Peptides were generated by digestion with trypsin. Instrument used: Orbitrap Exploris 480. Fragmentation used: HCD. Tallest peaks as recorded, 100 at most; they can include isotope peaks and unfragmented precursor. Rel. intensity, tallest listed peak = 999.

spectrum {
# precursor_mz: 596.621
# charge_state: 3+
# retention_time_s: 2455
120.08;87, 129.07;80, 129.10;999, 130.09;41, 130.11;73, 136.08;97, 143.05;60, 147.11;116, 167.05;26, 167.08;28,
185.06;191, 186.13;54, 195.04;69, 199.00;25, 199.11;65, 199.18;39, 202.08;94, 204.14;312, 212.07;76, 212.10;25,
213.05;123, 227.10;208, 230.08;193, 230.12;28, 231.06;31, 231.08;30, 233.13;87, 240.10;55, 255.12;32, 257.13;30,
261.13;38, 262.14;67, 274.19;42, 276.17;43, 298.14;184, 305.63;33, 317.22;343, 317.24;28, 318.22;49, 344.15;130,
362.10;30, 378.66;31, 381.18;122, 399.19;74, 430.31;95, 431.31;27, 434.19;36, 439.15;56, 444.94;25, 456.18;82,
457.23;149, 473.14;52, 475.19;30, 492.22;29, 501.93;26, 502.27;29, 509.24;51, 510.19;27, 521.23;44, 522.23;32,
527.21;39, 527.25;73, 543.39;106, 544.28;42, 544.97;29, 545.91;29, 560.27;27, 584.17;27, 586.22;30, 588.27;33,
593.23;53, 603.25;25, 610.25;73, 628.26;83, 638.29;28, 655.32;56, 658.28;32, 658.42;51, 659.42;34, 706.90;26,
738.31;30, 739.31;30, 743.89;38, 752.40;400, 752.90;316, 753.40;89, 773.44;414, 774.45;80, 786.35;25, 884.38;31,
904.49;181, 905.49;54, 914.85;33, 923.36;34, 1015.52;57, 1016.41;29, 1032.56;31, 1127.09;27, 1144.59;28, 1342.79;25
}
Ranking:
- DNPEATQQMN[Deamidated]DLIIGK (very strong)
Modifications: deamidation on N10
Chemical formula: C74H122N20O29S
Intensity explained: 57%
Cleavages seen: 13 of 15
Ions assigned: 129.10 y1-H2O, 130.09 y1-NH3, 130.11 y1-H2O M+1, 147.11 y1, 186.13 y2-H2O, 202.08 a2, 204.14 y2, 212.07 b2-H2O, 213.05 b2-NH3, 230.08 b2, 231.08 b2 M+1, 298.14 internal-PEA, 317.22 y3, 318.22 y3 M+1, 344.15 internal-N[Deamidated]DL, 362.10 internal-MN[Deamidated]D, 399.19 internal-PEAT, 430.31 y4, 431.31 y4 M+1, 439.15 b4-NH3, 456.18 b4, 457.23 internal-N[Deamidated]DLI, 475.19 internal-MN[Deamidated]DL, 510.19 b5-NH3, 527.21 b5, 527.25 internal-PEATQ, 543.39 y5, 610.25 b6-H2O, 628.26 b6, 658.42 y6, 659.42 y6 M+1, 738.31 b7-H2O, 773.44 y7, 774.45 y7 M+1, 884.38 b8, 904.49 y8, 905.49 y8 M+1, 1015.52 y9-NH3, 1032.56 y9